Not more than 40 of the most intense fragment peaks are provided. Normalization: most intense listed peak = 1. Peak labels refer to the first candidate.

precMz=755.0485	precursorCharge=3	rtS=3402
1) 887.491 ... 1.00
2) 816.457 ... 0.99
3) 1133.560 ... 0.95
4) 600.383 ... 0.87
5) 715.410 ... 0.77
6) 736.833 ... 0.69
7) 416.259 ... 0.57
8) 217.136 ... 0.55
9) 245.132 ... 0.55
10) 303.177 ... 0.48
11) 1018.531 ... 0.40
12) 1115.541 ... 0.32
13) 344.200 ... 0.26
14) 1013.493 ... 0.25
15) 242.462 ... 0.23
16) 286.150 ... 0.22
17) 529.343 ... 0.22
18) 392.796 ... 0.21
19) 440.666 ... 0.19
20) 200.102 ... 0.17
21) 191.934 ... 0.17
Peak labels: 217.136: a(2), 245.132: b(2), 286.150: y(2)-NH3, 303.177: y(2), 344.200: b(3), 416.259: y(3), 529.343: y(4), 600.383: y(5), 715.410: y(6), 816.457: y(7), 887.491: y(8), 1013.493: b(10)-H2O, 1018.531: y(9), 1115.541: y(10)-H2O, 1133.560: y(10)
Best match: IMVLDEATSAVDMATDALIQR, 0.99
Formula: C95H163N25O34S2
Calculated monoisotopic mass: 2262.1236 Da
Precursor mass error: +0.0 ppm

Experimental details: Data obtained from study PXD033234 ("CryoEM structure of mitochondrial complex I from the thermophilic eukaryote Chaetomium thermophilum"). Origin (species): Thermochaetoides thermophila. Experimental condition: material: purified mitochondrial complex I. Cleavage enzyme: trypsin. Fragmentation was carried out by HCD, with Orbitrap Fusion Lumos as the instrument.